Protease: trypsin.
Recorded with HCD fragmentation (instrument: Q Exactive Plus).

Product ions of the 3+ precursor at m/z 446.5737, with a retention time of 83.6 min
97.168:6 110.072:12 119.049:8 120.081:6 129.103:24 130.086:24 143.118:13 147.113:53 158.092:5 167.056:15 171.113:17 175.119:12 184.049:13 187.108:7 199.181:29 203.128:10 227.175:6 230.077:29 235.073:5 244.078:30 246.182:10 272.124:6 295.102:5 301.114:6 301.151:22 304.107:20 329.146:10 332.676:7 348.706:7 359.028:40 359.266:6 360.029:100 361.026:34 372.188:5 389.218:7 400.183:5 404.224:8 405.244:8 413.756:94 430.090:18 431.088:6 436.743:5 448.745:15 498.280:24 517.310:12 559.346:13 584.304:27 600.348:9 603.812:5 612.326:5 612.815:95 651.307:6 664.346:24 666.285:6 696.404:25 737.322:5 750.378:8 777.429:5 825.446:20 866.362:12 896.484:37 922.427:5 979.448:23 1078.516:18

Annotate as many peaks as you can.
* 612.815 = y12^2
* 147.113 = y1
* 896.484 = y8
* 230.077 = int. GGD
* 584.304 = y11^2
* 696.404 = y6
* 129.103 = y1-H2O
* 498.280 = y9^2
* 130.086 = y1-NH3
* 979.448 = b10
* 825.446 = y7
* 171.113 = b2
* 448.745 = y8^2
* 559.346 = y5
* 143.118 = a2
* 110.072 = imm(H)
* 329.146 = int. GGDV
* 246.182 = y2
* 404.224 = y7-H2O^2
* 348.706 = y6^2
* 359.266 = y3
* 272.124 = int. GDV
* 603.812 = y12-H2O^2

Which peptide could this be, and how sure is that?
IGGDVAQ[+0.9840]HAELVK (confidence 99%)

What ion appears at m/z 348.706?
The peak at m/z 348.706 belongs to y6^2, i.e. the last 6 residues (HAELVK), charge 2+.

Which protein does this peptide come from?
Adenylyl cyclase-associated protein (capt, Q9VPX6), residues 383 to 395.

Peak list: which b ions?
b2 and b10.

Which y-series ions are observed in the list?
y1, y2, y3, y5, y6, y7, y8, y9, y11 and y12.